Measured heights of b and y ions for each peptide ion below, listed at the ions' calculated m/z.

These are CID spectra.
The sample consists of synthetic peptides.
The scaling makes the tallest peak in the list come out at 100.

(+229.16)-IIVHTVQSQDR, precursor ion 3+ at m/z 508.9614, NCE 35
175.119	22	y1
290.146	2	y2
317.151	3	y5^2
343.254	3	b1
346.736	67	b4^2
366.685	1	y6^2
397.260	100	b5^2
417.209	5	y7^2
418.204	6	y3
446.795	29	b6^2
456.338	12	b2
485.739	15	y8^2
505.237	13	y4
554.340	9	b8^2
555.407	79	b3
591.815	2	y10^2
618.369	5	b9^2
633.295	93	y5
675.883	29	b10^2
692.466	20	b4
732.363	47	y6
793.513	2	b5
833.411	43	y7
892.582	1	b6
970.470	1	y8

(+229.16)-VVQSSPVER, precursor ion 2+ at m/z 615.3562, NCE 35
175.119	6	y1
304.162	2	y2
329.239	52	b1
428.307	32	b2
500.283	15	y4
556.366	29	b3
587.315	12	y5
643.398	18	b4
674.347	27	y6
730.430	53	b5
802.405	36	y7
901.474	100	y8
926.551	26	b7
1055.593	53	b8

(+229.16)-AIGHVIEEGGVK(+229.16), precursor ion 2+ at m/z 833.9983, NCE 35
301.207	20	b1
376.276	100	y1
414.291	21	b2
471.313	20	b3
475.344	9	y2
530.316	3	y8^2
532.366	11	y3
589.387	57	y4
596.830	9	b10^2
598.845	8	y9^2
608.372	53	b4
627.356	4	y10^2
683.898	4	y11^2
707.440	52	b5
718.430	41	y5
820.524	24	b6
847.472	32	y6
949.567	35	b7
960.556	69	y7
1059.625	39	y8
1078.609	37	b8
1135.631	7	b9
1192.652	12	b10
1196.684	21	y9
1253.705	41	y10
1291.721	27	b11
1366.789	23	y11

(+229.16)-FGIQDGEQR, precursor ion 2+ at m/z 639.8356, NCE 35
303.178	37	y2
377.239	7	b1
432.220	1	y3
434.260	7	b2
489.242	82	y4
547.344	15	b3
604.269	5	y5
675.403	12	b4
732.327	5	y6
790.430	100	b5
845.411	4	y7
847.451	6	b6
902.433	14	y8
976.494	45	b7
1104.552	9	b8

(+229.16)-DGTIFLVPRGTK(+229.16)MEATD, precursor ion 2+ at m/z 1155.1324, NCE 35
345.197	3	b1
503.266	6	b3
616.350	8	b4
667.850	1	y10^2
763.419	12	b5
847.461	4	y13^2
872.530	8	b12^2
876.503	23	b6
904.003	8	y14^2
923.471	4	y6
938.050	6	b13^2
954.527	1	y15^2
975.571	23	b7
983.037	100	y16^2
1002.571	34	b14^2
1024.518	3	y7
1038.090	15	b15^2
1081.540	5	y8
1088.614	25	b16^2
1228.725	2	b9
1334.694	22	y10
1386.794	1	b11
1433.762	9	y11
1546.846	5	y12
1693.914	7	y13
1806.999	2	y14
1965.068	4	y16

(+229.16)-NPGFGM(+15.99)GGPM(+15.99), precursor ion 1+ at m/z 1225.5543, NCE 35
344.213	1	b1
441.266	1	b2
498.287	4	b3
581.206	1	y6
645.356	14	b4
702.377	7	b5
728.274	2	y7
785.296	9	y8
849.413	13	b6
882.348	100	y9
906.434	8	b7
963.456	26	b8
1060.508	8	b9

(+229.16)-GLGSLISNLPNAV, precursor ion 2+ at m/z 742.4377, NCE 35
400.276	46	b2
513.303	10	y5
627.346	10	y6
657.413	5	b5
714.378	24	y7
770.497	30	b6
827.462	3	y8
857.529	8	b7
971.572	13	b8
1084.600	100	y11

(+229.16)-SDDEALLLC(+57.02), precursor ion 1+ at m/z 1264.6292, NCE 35
432.229	5	b2
547.256	22	b3
676.299	18	b4
747.336	32	b5
860.420	70	b6
973.504	100	b7
1086.588	75	b8

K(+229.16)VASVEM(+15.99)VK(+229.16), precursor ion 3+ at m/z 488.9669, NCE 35
229.170	5	b2^2
311.693	16	y3^2
376.276	98	y1
422.260	25	b6^2
425.749	6	y5^2
457.334	22	b2
469.265	9	y6^2
475.344	30	y2
495.778	12	b7^2
504.783	8	y7^2
528.371	6	b3
545.312	100	b8^2
554.318	2	y8^2
615.403	8	b4
622.380	22	y3
714.471	11	b5
751.422	9	y4
843.514	5	b6
850.491	2	y5

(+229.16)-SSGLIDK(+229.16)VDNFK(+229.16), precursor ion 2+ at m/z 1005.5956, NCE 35
317.202	1	b1
376.276	20	y1
404.234	3	b2
461.256	7	b3
523.344	9	y2
574.340	21	b4
580.358	1	b7^2
604.874	65	y6^2
629.892	3	b8^2
637.387	92	y3
662.387	5	y7^2
687.424	56	b5
718.929	4	y8^2
744.427	8	b10^2
752.414	17	y4
775.471	5	y9^2
802.451	90	b6
803.982	8	y10^2
817.961	13	b11^2
847.498	13	y11^2
851.482	11	y5
1159.709	12	b7
1208.740	79	y6
1258.777	13	b8
1323.767	19	y7
1373.804	100	b9
1436.851	8	y8
1487.847	6	b10
1606.957	6	y10
1634.915	7	b11
1693.989	4	y11

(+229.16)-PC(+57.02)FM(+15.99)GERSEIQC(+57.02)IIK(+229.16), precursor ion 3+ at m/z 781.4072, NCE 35
376.276	67	y1
489.360	67	y2
688.400	67	y9^2
762.474	100	y4
983.973	33	b14^2

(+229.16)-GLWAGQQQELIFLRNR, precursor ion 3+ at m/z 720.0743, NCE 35
353.211	11	y5^2
400.276	11	b2
466.295	78	y7^2
558.347	11	y4
586.355	67	b3
594.846	22	y9^2
657.392	100	b4
658.875	44	y10^2
705.415	100	y5
751.415	22	y12^2
786.934	22	y13^2
818.500	33	y6
842.472	44	b6
879.974	67	y14^2
935.530	44	b14^2
936.516	33	y15^2
970.531	22	b7
992.552	100	b15^2
1098.589	11	b8
1227.632	22	b9

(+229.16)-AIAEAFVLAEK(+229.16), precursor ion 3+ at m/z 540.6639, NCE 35
301.207	2	b1
345.223	14	y4^2
376.276	76	y1
394.758	6	y5^2
414.291	4	b2
468.292	4	y6^2
485.328	6	b3
503.810	16	y7^2
505.318	100	y2
576.355	70	y3
603.850	4	y9^2
614.371	4	b4
660.392	2	y10^2
685.408	8	b5
689.440	28	y4
788.508	2	y5
832.477	16	b6
931.545	30	b7
1044.629	4	b8

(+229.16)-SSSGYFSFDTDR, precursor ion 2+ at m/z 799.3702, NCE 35
290.146	1	y2
317.202	6	b1
391.194	49	y3
404.234	5	b2
491.266	8	b3
506.221	4	y4
525.730	1	y8^2
548.288	13	b4
554.241	2	y9^2
597.757	1	y10^2
641.273	4	y11^2
653.289	6	y5
711.351	31	b5
740.321	28	y6
858.419	30	b6
887.389	12	y7
945.452	19	b7
1050.453	7	y8
1092.520	13	b8
1107.474	14	y9
1194.506	12	y10
1207.547	100	b9
1281.538	14	y11
1308.595	4	b10
1423.621	50	b11